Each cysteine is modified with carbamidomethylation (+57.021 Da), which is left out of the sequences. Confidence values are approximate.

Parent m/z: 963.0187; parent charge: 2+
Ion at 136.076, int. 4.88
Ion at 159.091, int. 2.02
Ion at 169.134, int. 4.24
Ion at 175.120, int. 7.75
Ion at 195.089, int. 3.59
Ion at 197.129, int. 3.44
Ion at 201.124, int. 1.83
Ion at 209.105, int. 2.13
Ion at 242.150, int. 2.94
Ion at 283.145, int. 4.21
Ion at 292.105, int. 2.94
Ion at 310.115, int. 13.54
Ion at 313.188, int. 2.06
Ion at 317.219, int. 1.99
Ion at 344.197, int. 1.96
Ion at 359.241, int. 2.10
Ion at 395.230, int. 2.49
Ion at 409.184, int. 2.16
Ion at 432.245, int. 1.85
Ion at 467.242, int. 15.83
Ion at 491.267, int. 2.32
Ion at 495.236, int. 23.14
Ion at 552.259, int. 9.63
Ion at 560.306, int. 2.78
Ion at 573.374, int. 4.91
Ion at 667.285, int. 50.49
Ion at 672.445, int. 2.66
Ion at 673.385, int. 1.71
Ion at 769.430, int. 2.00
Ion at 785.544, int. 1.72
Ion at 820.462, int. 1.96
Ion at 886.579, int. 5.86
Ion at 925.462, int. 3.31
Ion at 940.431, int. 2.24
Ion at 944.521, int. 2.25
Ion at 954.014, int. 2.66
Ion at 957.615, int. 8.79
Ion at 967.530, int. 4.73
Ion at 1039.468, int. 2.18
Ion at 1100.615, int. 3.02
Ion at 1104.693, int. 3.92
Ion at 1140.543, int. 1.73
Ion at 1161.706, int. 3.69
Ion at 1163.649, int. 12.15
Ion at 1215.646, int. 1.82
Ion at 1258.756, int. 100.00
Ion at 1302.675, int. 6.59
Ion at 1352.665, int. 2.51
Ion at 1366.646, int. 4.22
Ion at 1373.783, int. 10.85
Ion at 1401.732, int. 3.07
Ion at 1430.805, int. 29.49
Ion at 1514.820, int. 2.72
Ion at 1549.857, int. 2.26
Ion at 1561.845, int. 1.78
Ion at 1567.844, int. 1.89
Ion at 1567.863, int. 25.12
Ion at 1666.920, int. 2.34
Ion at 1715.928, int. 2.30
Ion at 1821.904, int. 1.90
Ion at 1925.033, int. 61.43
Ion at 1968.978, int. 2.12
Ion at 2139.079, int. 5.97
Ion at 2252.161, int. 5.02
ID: [Gln->pyro-Glu]-QFVHGDPGFATLVTLALR
Assignment confidence: 0.99
Elemental formula: C90H137N23O24 | Monoisotopic mass: 1924.0207 Da | Intensity explained: 76% | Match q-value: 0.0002 | Residues whose order the peaks leave open: Q1-F2, G8-F9, T11-L12, T14-L15, A16-L17
Explained peaks: y12 at 1258.756; precursor at 1925.033; b6 at 667.285; y14 at 1430.805; y15 at 1567.863; b4 at 495.236; a4 at 467.242; int(HGD) at 310.115; y13 at 1373.783; b5 at 552.259; y9 at 957.615; y1 at 175.120; y8 at 886.579; y5 at 573.374; y11 at 1161.706; int(HG) at 195.089; precursor-H2O++ at 954.014; y6 at 672.445; b13 at 1352.665; y16 at 1666.920; y15-H2O at 1549.857; b10 at 1039.468; int(VHGD) at 409.184; y3 at 359.241; int(VT) at 201.124

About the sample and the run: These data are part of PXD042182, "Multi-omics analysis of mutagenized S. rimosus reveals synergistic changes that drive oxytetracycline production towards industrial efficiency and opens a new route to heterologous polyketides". The sample derives from Streptomyces rimosus subsp. rimosus. Sample details: material: cells. The proteins were cleaved with trypsin. Acquisition instrument: Q Exactive HF. Fragments with a clear isotope pattern were recalculated as singly charged ions.